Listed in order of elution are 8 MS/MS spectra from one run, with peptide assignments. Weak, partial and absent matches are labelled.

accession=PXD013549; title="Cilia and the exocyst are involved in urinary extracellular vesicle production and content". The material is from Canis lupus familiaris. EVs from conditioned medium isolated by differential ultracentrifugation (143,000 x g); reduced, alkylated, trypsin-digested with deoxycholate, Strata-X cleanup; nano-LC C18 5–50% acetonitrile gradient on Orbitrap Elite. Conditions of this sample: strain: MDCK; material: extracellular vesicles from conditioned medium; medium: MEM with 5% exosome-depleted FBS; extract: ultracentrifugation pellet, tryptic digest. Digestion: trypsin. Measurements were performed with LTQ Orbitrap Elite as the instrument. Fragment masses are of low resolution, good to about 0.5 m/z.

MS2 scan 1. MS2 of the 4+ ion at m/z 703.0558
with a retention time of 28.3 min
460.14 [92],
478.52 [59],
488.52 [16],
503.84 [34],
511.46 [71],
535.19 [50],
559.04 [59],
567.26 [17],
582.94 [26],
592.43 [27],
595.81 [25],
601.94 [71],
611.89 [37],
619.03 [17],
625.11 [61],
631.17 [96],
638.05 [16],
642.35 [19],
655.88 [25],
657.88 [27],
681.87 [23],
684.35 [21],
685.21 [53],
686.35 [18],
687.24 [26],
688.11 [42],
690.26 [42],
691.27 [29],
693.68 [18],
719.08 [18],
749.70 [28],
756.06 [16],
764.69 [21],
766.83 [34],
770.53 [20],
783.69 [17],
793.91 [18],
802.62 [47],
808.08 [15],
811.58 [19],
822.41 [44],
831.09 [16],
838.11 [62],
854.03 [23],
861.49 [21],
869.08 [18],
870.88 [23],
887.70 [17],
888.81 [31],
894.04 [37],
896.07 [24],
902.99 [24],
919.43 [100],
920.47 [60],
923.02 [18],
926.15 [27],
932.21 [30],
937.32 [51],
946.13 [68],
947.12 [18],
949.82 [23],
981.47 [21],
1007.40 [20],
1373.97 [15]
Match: no confident match

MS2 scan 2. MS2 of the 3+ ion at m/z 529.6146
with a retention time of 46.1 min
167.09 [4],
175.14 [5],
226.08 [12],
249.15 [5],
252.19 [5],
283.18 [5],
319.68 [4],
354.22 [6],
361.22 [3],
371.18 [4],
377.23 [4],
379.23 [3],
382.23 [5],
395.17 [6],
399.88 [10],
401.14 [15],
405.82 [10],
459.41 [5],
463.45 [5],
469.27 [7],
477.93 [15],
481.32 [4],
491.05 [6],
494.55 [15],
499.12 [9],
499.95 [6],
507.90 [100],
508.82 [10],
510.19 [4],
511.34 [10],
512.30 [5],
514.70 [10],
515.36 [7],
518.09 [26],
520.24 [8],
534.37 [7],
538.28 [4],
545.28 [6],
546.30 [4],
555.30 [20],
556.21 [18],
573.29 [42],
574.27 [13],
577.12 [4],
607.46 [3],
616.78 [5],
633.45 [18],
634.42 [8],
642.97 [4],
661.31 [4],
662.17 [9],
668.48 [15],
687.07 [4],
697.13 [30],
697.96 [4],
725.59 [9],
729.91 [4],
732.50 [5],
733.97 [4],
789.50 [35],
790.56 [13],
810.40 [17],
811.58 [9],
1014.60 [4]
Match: [Carbamidomethyl]-HGPSHPQGVVYPVR 0.55; or HGPSH[Carbamidomethyl]PQGVVYPVR 0.10; or H[Carbamidomethyl]GPSHPQGVVYPVR 0.10
The peaks do not settle the modification site.
Explained peaks (top candidate):
371.18 → y3
534.37 → y4
633.45 → y5
732.50 → y6
789.50 → y7
395.17 → y7^2
1014.60 → y9
507.90 → y9^2
668.48 → y12^2
697.13 → y13^2
252.19 → b2
573.29 → b5
399.88 → b7^2
477.93 → b9^2
354.22 → y3-NH3
555.30 → b5-H2O
167.09 → a1
574.27 → b5 M+1
634.42 → y5 M+1
790.56 → y7 M+1

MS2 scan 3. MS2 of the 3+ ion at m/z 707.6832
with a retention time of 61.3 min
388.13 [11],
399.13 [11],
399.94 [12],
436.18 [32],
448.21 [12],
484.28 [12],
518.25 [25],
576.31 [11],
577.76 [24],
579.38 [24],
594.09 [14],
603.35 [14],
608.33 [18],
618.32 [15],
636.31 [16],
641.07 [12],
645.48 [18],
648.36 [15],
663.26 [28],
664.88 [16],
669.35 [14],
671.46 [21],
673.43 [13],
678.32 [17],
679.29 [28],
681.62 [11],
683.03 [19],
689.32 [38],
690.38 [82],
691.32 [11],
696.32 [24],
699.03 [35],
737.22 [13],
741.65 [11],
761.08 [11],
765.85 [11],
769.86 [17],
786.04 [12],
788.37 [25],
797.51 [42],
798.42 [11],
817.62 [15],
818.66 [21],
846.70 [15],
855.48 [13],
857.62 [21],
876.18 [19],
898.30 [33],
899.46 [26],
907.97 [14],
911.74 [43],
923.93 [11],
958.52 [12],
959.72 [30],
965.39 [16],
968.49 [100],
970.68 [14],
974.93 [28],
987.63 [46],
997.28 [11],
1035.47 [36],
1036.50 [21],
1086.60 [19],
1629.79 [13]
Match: K[Carbamidomethyl]NLDSTTVAVHGEEIYC[Carbamidomethyl]K 0.55; or [Carbamidomethyl]-KNLDSTTVAVHGEEIYC[Carbamidomethyl]K 0.15
The peaks do not settle the modification site.
Explained peaks (top candidate):
898.30 → y7
1035.47 → y8
518.25 → y8^2
797.51 → y14^2
911.74 → y16^2
968.49 → y17^2
987.63 → b9
1086.60 → b10
641.07 → b12^2
769.86 → b14^2
907.97 → b16^2
696.32 → b13-H2O^2
761.08 → b14-H2O^2
603.35 → y10^2 or b11-H2O^2
817.62 → b15-H2O^2 or b7
1036.50 → y8 M+1

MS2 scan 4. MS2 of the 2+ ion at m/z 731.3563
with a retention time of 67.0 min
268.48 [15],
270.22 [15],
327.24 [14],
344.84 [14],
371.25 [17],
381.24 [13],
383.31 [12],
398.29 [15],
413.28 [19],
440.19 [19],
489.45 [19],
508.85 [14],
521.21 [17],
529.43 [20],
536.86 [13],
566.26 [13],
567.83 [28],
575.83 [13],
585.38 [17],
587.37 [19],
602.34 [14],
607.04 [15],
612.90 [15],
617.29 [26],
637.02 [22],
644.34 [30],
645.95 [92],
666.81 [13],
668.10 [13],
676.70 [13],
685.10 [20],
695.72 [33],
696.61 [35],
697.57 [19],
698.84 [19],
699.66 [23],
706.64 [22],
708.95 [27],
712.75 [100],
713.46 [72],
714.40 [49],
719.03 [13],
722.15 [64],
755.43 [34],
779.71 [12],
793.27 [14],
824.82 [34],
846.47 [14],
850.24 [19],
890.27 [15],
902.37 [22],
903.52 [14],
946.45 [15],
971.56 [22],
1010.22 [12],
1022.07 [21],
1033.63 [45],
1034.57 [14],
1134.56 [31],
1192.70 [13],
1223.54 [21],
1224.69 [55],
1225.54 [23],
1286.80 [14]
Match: not identified

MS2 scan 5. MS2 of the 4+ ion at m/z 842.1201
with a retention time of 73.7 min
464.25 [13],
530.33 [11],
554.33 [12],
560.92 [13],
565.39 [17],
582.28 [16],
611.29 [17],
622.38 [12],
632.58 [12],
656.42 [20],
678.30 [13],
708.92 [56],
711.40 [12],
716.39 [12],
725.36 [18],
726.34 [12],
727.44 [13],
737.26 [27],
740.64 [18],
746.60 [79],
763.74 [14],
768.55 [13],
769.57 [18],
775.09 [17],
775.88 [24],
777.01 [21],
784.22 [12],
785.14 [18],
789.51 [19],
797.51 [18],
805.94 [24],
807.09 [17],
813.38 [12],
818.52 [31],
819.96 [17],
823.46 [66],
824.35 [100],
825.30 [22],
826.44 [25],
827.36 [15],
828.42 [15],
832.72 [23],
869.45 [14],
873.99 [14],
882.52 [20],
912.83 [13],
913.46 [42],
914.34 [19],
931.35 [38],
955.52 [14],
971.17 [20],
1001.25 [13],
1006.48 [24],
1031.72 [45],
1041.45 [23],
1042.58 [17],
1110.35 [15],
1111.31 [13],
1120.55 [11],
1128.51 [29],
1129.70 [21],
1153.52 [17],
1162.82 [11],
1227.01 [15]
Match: C[Carbamidomethyl]YLHTAGALQSC[Carbamidomethyl]HC[Carbamidomethyl]HVNNLSQSTNFC[Carbamidomethyl]ER with an M+1 precursor 0.90; or C[Carbamidomethyl]YLHTAGALQSC[Carbamidomethyl]HC[Carbamidomethyl]HVN[Deamidated]NLSQSTNFC[Carbamidomethyl]ER 0.05
Deamidation and a 13C precursor both add about 1 Da.
Protein match: Adhesion G protein-coupled receptor F1 (ADGRF1, A0A8C0SKA0)
Location: 140-167
Explained peaks (top candidate):
464.25 → y3
611.29 → y4
725.36 → y5
826.44 → y6
913.46 → y7
1041.45 → y8
1128.51 → y9
931.35 → y24^3
708.92 → b18^3
746.60 → b19^3
1162.82 → b20^2
818.52 → b21^3
827.36 → y6 M+1
914.34 → y7 M+1
1042.58 → y8 M+1
1129.70 → y9 M+1

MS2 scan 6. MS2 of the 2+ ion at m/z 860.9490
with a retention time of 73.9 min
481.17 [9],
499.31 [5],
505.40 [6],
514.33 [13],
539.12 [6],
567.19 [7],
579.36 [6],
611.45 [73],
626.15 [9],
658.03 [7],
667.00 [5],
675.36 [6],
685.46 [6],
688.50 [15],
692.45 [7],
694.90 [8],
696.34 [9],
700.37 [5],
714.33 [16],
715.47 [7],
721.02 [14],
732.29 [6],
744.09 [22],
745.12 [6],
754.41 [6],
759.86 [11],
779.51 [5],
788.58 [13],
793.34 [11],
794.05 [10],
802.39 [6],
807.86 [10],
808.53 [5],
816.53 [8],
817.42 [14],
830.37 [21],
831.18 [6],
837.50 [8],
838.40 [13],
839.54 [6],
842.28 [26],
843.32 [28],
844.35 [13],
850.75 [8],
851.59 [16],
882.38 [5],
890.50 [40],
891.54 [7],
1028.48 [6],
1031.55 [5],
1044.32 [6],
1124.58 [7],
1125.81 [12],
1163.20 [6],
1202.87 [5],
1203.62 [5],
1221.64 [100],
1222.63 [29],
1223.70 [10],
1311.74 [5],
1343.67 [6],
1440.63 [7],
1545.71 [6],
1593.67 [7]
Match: SGGPAEPPHPTLGIYAR with an M+1 precursor 0.99
Explained peaks:
579.36 → y5
692.45 → y6
793.34 → y7
890.50 → y8
514.33 → y9^2
1124.58 → y10
1221.64 → y11
611.45 → y11^2
759.86 → y14^2
788.58 → y15^2
817.42 → y16^2
499.31 → b6
830.37 → b9
1028.48 → b11
1311.74 → b14
1545.71 → b16
1203.62 → y11-H2O
807.86 → y16-H2O^2
481.17 → b6-H2O
802.39 → a9
851.59 → parent-H2O^2
831.18 → b9 M+1
891.54 → y8 M+1
1222.63 → y11 M+1

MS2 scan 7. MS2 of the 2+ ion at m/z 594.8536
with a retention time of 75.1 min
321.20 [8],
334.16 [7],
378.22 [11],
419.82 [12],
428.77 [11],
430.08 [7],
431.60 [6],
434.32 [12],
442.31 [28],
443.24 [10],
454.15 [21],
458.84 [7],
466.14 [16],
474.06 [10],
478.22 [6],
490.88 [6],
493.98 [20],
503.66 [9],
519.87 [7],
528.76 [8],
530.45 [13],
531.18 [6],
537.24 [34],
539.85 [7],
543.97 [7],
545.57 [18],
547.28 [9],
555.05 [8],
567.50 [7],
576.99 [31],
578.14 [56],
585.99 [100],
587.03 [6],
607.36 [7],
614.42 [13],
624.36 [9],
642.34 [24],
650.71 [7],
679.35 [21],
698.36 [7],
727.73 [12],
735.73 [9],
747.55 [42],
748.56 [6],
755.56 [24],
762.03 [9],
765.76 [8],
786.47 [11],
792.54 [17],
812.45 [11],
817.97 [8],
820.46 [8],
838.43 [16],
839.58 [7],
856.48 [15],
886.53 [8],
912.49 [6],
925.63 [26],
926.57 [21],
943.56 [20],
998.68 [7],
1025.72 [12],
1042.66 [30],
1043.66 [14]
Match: [Carbamidomethyl]-RLDISLTSVK 0.60; or RLD[Carbamidomethyl]ISLTSVK 0.15
The peaks do not settle the modification site.
Explained peaks (top candidate):
434.32 → y4
547.28 → y5
747.55 → y7
442.31 → b3
642.34 → b5
755.56 → b6
856.48 → b7
943.56 → b8
1042.66 → b9
537.24 → b4-H2O
624.36 → b5-H2O
925.63 → b8-H2O
1025.72 → b9-NH3
614.42 → a5
585.99 → parent-H2O^2
443.24 → b3 M+1
748.56 → y7 M+1
1043.66 → b9 M+1

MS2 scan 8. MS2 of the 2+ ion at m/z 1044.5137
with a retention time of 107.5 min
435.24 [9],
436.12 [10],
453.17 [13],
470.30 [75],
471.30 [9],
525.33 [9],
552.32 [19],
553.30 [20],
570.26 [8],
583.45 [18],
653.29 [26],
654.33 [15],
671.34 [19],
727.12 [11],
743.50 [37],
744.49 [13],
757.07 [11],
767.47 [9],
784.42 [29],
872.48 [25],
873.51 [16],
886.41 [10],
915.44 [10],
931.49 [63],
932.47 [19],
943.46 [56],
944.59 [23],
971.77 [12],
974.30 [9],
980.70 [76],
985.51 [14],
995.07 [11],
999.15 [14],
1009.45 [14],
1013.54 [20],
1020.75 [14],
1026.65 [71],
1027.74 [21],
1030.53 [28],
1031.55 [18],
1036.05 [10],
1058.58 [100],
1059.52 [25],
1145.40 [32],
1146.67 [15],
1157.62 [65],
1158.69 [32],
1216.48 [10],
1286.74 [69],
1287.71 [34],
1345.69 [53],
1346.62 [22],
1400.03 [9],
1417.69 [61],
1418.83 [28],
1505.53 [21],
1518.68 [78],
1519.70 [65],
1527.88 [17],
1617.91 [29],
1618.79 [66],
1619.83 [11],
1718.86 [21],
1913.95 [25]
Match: [Carbamidomethyl]-APGSTVTMEVDAEC[Carbamidomethyl]LPVVR 0.70
Explained peaks:
470.30 → y4
583.45 → y5
743.50 → y6
872.48 → y7
943.46 → y8
1058.58 → y9
1157.62 → y10
1286.74 → y11
1417.69 → y12
1518.68 → y13
1617.91 → y14
1718.86 → y15
980.70 → y18^2
471.30 → b5
570.26 → b6
671.34 → b7
931.49 → b9
1030.53 → b10
1216.48 → b12
1345.69 → b13
1505.53 → b14
1618.79 → b15
1913.95 → b18
453.17 → b5-H2O
552.32 → b6-H2O
553.30 → b6-NH3
653.29 → b7-H2O
784.42 → b8-H2O
744.49 → y6 M+1
873.51 → y7 M+1
932.47 → b9 M+1
944.59 → y8 M+1
1031.55 → b10 M+1
1059.52 → y9 M+1
1158.69 → y10 M+1
1287.71 → y11 M+1
1346.62 → b13 M+1
1418.83 → y12 M+1
1519.70 → y13 M+1
1619.83 → b15 M+1